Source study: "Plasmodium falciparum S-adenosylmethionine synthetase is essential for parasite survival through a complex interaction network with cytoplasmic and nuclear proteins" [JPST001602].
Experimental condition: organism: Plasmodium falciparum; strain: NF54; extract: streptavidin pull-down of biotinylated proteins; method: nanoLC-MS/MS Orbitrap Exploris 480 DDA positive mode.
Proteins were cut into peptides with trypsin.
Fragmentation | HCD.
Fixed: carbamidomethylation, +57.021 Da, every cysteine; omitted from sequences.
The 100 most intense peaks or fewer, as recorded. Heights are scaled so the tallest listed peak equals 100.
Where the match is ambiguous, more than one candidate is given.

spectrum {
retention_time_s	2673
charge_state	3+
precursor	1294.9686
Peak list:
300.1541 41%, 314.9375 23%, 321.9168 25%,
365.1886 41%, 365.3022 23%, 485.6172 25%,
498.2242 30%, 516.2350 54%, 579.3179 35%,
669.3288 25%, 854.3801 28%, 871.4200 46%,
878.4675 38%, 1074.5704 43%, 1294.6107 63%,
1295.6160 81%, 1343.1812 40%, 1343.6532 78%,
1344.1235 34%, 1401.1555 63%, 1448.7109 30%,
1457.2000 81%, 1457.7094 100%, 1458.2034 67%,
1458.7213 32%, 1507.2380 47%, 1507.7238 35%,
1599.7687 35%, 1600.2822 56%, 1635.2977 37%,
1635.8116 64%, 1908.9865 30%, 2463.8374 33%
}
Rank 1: AEVTDVANAVLDGTDCVMLSGETAGGKFPVEAVTIMSK 60%
Matched peaks: b3 (300.1541), y3 (365.1886), b5-H2O (498.2242), b5 (516.2350), y5 (579.3179), b9-NH3 (854.3801), b9 (871.4200), y8 (878.4675), y10 (1074.5704), y28-NH3++ (1448.7109), y28++ (1457.2000), y28++ isotope (1457.7094), y28++ 2nd isotope (1458.2034), y19 (1908.9865)